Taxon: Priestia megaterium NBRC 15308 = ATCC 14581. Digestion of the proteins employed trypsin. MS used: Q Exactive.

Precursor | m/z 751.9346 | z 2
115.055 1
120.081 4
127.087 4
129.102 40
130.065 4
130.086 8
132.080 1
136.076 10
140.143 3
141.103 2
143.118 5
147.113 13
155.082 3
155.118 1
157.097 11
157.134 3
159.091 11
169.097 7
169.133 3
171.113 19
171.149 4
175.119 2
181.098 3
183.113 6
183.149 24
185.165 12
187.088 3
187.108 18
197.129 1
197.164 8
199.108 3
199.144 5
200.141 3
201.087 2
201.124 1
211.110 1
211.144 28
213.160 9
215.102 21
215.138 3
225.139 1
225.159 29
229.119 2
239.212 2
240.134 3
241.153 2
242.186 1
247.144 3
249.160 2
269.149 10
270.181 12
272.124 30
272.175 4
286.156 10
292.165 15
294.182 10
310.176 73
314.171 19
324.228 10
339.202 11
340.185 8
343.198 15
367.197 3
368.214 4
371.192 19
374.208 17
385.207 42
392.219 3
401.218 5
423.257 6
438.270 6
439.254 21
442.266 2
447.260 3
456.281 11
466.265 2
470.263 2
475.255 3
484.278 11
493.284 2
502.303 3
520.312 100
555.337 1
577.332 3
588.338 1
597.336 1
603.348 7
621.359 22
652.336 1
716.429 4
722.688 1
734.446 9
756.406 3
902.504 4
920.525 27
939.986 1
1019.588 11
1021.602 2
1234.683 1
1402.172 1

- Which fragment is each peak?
  y1 (147.113); y2 (310.176); y3 (423.257); y4 (520.312); y5 (621.359); y6 (734.446); y7 (920.525); y8 (1019.588); b2 (171.113); b3 (270.181); b4 (385.207); b5 (484.278); y1-H2O (129.102); y1-NH3 (130.086); y2-H2O (292.165); y4-H2O (502.303); y5-H2O (603.348); y6-H2O (716.429); y7-H2O (902.504); b4-H2O (367.197); b5-H2O (466.265); a2 (143.118); a3 (242.186); a5 (456.281); internal GV (157.097); internal VV-CO (171.149); internal TP-H2O (181.098); internal PI-CO (183.149); internal VD-CO (187.108); internal LT-H2O (197.129); internal TP (199.108); internal VV (199.144); internal PI (211.144); internal VD (215.102); internal LT (215.138); internal GVD (272.124); internal VW (286.156); internal VDV (314.171); internal GVDV (371.192); internal PIY (374.208); internal WLT (401.218); internal TPIY (475.255); imm Y (136.076); imm W (159.091)

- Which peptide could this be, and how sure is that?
  LGVDVVWLTPIYK
Assignment confidence: 99%

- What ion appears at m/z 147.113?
  Ion: y1. m/z: 147.113. Corresponds to the last residue (K), charge 1+.

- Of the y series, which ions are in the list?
  y1, y2, y3, y4, y5, y6, y7 and y8.

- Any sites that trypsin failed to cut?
  It has none.

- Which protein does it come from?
  Alpha,alpha-phosphotrehalase (treC, A0A0B6ACR6), residues 43 to 55.